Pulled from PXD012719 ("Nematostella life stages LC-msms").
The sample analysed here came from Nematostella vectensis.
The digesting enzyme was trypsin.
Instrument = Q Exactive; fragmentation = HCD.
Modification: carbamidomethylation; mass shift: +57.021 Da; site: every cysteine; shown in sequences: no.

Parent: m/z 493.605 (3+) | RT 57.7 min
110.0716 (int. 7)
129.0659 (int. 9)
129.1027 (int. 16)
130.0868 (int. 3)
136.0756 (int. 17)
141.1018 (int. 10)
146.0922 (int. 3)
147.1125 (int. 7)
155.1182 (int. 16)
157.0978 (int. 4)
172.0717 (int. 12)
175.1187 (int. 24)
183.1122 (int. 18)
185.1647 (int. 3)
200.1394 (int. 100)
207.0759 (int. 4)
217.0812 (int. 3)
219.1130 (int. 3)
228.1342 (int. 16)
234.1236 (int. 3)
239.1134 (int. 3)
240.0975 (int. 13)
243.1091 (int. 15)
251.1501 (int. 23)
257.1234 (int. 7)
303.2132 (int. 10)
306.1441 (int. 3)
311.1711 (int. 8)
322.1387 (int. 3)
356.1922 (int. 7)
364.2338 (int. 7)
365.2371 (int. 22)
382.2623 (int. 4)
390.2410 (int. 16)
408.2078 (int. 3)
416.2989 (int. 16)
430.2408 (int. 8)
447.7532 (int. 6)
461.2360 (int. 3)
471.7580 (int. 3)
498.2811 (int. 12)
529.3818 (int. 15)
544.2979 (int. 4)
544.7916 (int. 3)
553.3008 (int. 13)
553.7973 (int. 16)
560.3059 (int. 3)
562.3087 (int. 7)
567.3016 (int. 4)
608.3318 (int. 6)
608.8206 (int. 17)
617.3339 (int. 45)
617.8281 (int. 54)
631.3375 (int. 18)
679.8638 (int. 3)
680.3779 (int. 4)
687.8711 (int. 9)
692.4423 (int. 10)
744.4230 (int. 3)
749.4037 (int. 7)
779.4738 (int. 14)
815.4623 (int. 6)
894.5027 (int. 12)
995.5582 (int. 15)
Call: NIQQTDSYLLKR
Probability: 99%
Calculated monoisotopic mass: 1477.7889 Da; Measured neutral mass: 1477.793 Da; Order taken from the database: N1-I2
Matched peaks:
110.0716 (int. 7) = ?
129.0659 (int. 9) = ?
129.1027 (int. 16) = ?
130.0868 (int. 3) = ?
136.0756 (int. 17) = Y immonium
141.1018 (int. 10) = ?
146.0922 (int. 3) = ?
147.1125 (int. 7) = ?
155.1182 (int. 16) = ?
157.0978 (int. 4) = ?
172.0717 (int. 12) = ?
175.1187 (int. 24) = y(1)
183.1122 (int. 18) = ?
185.1647 (int. 3) = ?
200.1394 (int. 100) = a(2)
207.0759 (int. 4) = ?
217.0812 (int. 3) = int. TD
219.1130 (int. 3) = ?
228.1342 (int. 16) = b(2)
234.1236 (int. 3) = ?
239.1134 (int. 3) = ?
240.0975 (int. 13) = ?
243.1091 (int. 15) = ?
251.1501 (int. 23) = ?
257.1234 (int. 7) = int. QQ
303.2132 (int. 10) = y(2)
306.1441 (int. 3) = ?
311.1711 (int. 8) = ?
322.1387 (int. 3) = ?
356.1922 (int. 7) = b(3)
364.2338 (int. 7) = ?
365.2371 (int. 22) = ?
382.2623 (int. 4) = ?
390.2410 (int. 16) = y(6)(2+)
408.2078 (int. 3) = ?
416.2989 (int. 16) = y(3)
430.2408 (int. 8) = ?
447.7532 (int. 6) = y(7)(2+)
461.2360 (int. 3) = ?
471.7580 (int. 3) = ?
498.2811 (int. 12) = y(8)(2+)
529.3818 (int. 15) = y(4)
544.2979 (int. 4) = ?
544.7916 (int. 3) = ?
553.3008 (int. 13) = y(9)-H2O(2+)
553.7973 (int. 16) = y(9)-NH3(2+)
560.3059 (int. 3) = ?
562.3087 (int. 7) = y(9)(2+)
567.3016 (int. 4) = ?
608.3318 (int. 6) = ?
608.8206 (int. 17) = ?
617.3339 (int. 45) = y(10)-H2O(2+)
617.8281 (int. 54) = y(10)-NH3(2+)
631.3375 (int. 18) = ?
679.8638 (int. 3) = ?
680.3779 (int. 4) = ?
687.8711 (int. 9) = ?
692.4423 (int. 10) = y(5)
744.4230 (int. 3) = ?
749.4037 (int. 7) = ?
779.4738 (int. 14) = y(6)
815.4623 (int. 6) = ?
894.5027 (int. 12) = y(7)
995.5582 (int. 15) = y(8)